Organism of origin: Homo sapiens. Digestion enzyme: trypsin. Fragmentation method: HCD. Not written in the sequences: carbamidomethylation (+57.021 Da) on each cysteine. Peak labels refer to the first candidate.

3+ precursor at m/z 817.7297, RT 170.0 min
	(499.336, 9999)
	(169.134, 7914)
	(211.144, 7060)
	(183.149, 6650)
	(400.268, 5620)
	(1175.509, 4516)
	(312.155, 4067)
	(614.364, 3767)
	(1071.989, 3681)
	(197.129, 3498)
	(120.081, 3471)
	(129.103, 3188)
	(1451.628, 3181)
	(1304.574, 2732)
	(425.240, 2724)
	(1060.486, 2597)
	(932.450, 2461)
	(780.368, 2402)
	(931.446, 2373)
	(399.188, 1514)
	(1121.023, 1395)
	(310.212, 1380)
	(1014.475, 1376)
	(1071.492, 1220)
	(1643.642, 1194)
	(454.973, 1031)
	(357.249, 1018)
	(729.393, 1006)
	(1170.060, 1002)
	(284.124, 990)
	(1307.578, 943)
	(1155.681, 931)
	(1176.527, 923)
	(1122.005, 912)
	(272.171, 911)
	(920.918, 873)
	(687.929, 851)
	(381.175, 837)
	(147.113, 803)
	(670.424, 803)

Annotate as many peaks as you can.
- 147.11: y_1 +K
- 400.27: y_3 +PR
- 499.34: y_4 +V
- 614.36: y_5 +D
- 729.39: y_6 +D
- 931.45: y_8 +DS
- 1060.49: y_9 +E
- 1175.51: y_10 +D
- 1304.57: y_11 +E
- 1451.63: y_12 +F
- 920.92: y_15++ +FNK
- 1071.49: y_18++ +DSV
- 1121.02: y_19++ +V
- 211.14: b_2 +LP
- 310.21: b_3 +V
- 425.24: b_4 +D
- 129.10: y_1-H2O
- 183.15: a_2
- 169.13: int. PV-CO
- 197.13: int. PV
- 312.16: int. PVD
- 399.19: int. PVDS
- 120.08: Imm-F
- 932.45: y_8 isotope

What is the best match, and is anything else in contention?
LPVDSVFNKFEDEDSDDVPRK
Posterior probability: 99%

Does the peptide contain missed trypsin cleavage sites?
Missed sites: 2, after K9 and R20.

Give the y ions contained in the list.
y1, y3, y4, y5, y6, y8, y9, y10, y11, y12, y15, y18 and y19.